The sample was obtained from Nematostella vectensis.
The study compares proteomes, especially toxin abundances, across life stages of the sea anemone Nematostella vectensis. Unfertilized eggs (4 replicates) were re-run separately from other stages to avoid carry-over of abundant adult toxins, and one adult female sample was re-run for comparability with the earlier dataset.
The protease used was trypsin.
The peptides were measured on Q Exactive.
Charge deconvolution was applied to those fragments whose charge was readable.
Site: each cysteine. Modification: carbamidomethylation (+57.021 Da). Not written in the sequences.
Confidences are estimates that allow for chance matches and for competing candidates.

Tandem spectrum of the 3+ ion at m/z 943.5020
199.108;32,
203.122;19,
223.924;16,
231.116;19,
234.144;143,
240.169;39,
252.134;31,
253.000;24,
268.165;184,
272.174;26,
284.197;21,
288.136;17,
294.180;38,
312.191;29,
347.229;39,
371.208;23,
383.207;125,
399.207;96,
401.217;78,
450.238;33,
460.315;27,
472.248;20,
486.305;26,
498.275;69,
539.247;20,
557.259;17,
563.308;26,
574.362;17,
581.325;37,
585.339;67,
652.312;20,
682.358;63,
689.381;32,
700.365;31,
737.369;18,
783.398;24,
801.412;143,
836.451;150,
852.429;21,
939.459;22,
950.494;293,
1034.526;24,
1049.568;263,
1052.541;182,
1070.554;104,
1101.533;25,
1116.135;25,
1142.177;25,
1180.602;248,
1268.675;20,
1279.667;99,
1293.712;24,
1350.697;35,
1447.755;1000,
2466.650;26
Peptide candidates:
#1 LTWLADTPTAPTIPAVMVNFDNLISK - confident, 99%
Mass error: +0.4 ppm
Intensity explained: 87%
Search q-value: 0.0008
Protein: tRNA synthetases class I (E and Q) anti-codon binding domain-containing protein (NEMVEDRAFT_v1g75104, A7T704)
Organism: Nematostella vectensis
Precursor neutral mass: 2827.484 Da
Peak annotations: y2 = 234.144, y3 = 347.229, y4 = 460.315, y5 = 574.362, y6 = 689.381, y7 = 836.451, y8 = 950.494, y9 = 1049.568, y10 = 1180.602, y11 = 1279.667, y12 = 1350.697, y13 = 1447.755, b3 = 401.217, b5 = 585.339, b6 = 700.365, b7 = 801.412, b10 = 1070.554, b3-H2O = 383.207, b6-H2O = 682.358, b7-H2O = 783.398, b10-H2O = 1052.541, internal TP = 199.108, internal VM-CO = 203.122, internal VM = 231.116, internal PAV = 268.165, internal TW = 288.136, internal PTI-H2O = 294.180, internal PTI = 312.191, internal WLA = 371.208, internal PAVM = 399.207, internal PAVMV = 498.275, internal PTAPTI = 581.325